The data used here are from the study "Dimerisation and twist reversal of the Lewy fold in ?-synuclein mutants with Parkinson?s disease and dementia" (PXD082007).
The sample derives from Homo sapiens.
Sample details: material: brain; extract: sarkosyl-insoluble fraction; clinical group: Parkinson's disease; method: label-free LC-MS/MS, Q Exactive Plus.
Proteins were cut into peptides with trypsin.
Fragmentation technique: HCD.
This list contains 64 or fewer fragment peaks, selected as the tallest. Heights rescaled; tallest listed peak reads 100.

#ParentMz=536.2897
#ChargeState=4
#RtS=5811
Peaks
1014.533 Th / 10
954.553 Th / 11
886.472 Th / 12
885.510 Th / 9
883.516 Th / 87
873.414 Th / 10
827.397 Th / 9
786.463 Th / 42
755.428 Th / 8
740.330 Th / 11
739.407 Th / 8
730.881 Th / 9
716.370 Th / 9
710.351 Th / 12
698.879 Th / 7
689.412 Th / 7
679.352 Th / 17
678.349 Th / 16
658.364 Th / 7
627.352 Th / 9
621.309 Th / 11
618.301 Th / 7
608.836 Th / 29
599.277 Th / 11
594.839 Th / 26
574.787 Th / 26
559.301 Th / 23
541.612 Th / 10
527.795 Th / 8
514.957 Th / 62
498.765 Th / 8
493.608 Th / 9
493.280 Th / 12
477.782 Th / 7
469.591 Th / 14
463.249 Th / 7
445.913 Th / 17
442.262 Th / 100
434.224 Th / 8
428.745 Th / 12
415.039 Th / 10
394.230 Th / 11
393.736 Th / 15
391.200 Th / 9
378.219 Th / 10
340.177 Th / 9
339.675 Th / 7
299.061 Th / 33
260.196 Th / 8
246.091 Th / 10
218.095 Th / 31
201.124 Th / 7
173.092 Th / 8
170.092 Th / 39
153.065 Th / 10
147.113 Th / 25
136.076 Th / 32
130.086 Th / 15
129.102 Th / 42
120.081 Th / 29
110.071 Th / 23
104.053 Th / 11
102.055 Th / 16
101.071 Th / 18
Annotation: 101.071: imm Q; 104.053: imm M; 129.102: y1-H2O+; 130.086: y1-NH3+; 147.113: y1+; 218.095: a2+; 246.091: b2+; 393.736: y6++; 442.262: y7++; 477.782: y8++; 621.309: b12-H2O++; 689.412: y5+; 786.463: y6+; 883.516: y7+; 954.553: y8+
Match: NMQTSGRLSNVAPPC(cam)ILRK
Probability correct: 90%
Modified residues: carbamidomethylation on C15 | Mass error: +4.6 ppm | Share of listed intensity explained: 38% | Cleavages seen: 6 of 18 | Organism: Homo sapiens | Measured neutral mass: 2141.130 Da